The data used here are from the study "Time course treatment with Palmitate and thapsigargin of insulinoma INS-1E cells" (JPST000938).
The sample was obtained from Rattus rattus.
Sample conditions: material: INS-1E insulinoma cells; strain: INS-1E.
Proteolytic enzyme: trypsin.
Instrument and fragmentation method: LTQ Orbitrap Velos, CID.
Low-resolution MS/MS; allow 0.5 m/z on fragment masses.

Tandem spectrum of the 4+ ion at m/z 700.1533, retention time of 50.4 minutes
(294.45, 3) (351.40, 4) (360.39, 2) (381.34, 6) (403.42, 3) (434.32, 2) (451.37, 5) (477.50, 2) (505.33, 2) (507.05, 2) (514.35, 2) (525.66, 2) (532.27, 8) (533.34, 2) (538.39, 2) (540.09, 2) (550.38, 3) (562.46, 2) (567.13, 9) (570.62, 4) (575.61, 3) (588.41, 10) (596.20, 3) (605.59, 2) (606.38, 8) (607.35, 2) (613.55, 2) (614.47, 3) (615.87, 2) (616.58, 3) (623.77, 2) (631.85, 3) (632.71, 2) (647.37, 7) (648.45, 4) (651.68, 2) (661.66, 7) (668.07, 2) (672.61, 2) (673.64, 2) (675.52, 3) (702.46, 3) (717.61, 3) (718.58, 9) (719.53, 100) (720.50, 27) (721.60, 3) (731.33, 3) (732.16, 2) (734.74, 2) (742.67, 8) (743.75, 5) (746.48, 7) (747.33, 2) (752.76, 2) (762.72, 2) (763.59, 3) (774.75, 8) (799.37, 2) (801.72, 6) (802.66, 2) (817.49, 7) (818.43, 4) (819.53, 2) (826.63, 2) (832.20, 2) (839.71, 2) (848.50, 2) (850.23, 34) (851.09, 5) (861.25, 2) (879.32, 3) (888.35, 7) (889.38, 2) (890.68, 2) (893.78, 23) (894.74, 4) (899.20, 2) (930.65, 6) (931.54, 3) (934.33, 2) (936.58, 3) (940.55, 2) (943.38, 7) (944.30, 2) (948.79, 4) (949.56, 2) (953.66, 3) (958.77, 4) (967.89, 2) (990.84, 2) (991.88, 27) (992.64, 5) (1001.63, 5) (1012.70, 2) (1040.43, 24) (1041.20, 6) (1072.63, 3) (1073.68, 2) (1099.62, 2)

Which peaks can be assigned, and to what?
{"532.27": "y4", "647.37": "y5", "746.48": "y6", "817.49": "y7", "930.65": "y8", "1001.63": "y9", "1072.63": "y10", "850.23": "y13^2", "567.13": "y13^3", "893.78": "y14^2", "991.88": "y16^2", "1040.43": "y17^2", "434.32": "b1", "606.38": "b3", "719.53": "b4", "1012.70": "b7", "588.41": "b3-H2O", "533.34": "y4 13C", "607.35": "b3 13C", "648.45": "y5 13C", "720.50": "b4 13C", "747.33": "y6 13C", "818.43": "y7 13C", "931.54": "y8 13C", "1073.68": "y10 13C"}

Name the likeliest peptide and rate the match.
{"(+304.21)-EATLPPVSPPK(+304.21)AALAVDEVER": "99%"}

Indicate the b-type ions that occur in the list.
b1, b3, b4 and b7.

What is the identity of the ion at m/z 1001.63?
m/z 1001.63 corresponds to y9, i.e. the last 9 residues (ALAVDEVER), charge 1+.